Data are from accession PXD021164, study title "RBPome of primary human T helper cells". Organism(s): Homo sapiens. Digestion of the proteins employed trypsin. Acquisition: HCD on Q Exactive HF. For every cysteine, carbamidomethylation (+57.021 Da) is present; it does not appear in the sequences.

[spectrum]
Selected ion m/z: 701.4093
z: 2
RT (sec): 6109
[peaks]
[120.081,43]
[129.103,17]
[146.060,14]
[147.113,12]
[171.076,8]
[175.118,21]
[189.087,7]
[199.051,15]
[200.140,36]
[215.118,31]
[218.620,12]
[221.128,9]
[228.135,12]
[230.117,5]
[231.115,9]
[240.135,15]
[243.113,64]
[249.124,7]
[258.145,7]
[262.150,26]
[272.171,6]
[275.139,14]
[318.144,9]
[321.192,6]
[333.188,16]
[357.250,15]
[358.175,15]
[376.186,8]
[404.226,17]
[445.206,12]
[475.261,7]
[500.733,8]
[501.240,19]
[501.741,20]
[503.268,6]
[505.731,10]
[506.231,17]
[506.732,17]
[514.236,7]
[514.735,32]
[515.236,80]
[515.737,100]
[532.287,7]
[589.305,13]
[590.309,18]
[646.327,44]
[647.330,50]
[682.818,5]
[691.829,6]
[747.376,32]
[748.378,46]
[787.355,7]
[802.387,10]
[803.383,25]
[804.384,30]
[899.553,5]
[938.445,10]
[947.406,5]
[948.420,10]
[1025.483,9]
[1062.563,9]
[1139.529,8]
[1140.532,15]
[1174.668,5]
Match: unknown
Neutral mass: 1400.804 Da